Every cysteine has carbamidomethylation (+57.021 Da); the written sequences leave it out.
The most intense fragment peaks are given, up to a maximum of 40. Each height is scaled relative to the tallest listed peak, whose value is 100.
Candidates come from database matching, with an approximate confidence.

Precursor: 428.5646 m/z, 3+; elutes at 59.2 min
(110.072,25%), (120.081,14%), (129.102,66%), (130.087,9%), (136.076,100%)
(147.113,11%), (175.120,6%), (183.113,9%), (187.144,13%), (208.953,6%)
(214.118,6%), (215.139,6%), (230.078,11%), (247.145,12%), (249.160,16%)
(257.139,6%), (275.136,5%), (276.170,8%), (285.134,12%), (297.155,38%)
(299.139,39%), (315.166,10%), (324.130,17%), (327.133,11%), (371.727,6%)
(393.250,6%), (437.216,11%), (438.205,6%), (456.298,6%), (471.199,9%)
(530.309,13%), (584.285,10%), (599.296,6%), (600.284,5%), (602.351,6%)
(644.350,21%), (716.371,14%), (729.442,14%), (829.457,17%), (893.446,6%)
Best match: KYYLGEHFKV (strong, 90%)
Monoisotopic mass: 1282.6710 Da
Error: +0.7 ppm
Cleavages seen: 4 of 9
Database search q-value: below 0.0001
Protein's organism: Helicobacter cinaedi
Order not shown by the fragments: K1-Y3, G5-E6, F8-V10
Assigned peaks: {"110.07": "imm. H", "120.08": "imm. F", "136.08": "imm. Y", "275.14": "b2-NH3", "324.13": "internal GEH", "393.25": "y3", "437.22": "b3-H2O", "438.21": "b3-NH3", "471.20": "internal GEHF", "530.31": "y4", "716.37": "y6", "829.46": "y7"}

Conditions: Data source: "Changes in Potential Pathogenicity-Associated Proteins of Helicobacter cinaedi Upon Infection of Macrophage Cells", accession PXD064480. The sample under study is from Helicobacter cinaedi CCUG 18818 = ATCC BAA-847. Recorded for this sample: strain: ATCC BAA-847. The proteins underwent trypsin digestion. The instrument was Q Exactive HF.